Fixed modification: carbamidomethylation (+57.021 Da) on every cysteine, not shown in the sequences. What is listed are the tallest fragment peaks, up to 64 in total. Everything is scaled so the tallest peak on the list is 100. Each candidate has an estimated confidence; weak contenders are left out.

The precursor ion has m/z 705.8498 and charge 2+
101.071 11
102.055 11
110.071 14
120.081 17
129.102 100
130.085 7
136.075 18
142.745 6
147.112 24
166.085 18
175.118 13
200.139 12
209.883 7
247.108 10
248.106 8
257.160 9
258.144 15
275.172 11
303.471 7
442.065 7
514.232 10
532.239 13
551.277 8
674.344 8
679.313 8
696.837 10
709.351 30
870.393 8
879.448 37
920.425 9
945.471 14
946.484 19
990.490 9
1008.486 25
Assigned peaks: 147.112: y1 +K | 275.172: y2 +Q | 551.277: y4 +FE | 709.351: y6 +GT | 879.448: y8 +GL | 1008.486: y9 +E | 532.239: b4 | 129.102: y1-H2O | 130.085: y1-NH3 | 257.160: y2-H2O | 258.144: y2-NH3 | 990.490: y9-H2O | 514.232: b4-H2O | 247.108: a2 | 696.837: precursor-H2O++ | 101.071: imm(Q) | 102.055: imm(E) | 120.081: imm(F) | 136.075: imm(Y)
Ranked matches:
- (-17.03)-QYKEGLGTFEQK	99%
Modified residues: cyclisation to pyroglutamate on the N-terminus
Formula: C64H95N15O21
Share of listed intensity explained: 71%
Bonds covered: 6 of 11
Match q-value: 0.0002
Organism: Bacillus atrophaeus
Measured neutral mass: 1409.685 Da
Residues the ladder does not order: Q1-K3, G5-L6, G7-T8, F9-E10

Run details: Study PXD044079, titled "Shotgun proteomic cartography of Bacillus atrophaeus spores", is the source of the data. The analysed material came from Bacillus atrophaeus ATCC 9372. Sample conditions: strain: ATCC 9372; material: spores; extract: SDS-PAGE single band, trypsin digest. The enzyme used for digestion was trypsin. The spectra were recorded on Q Exactive HF.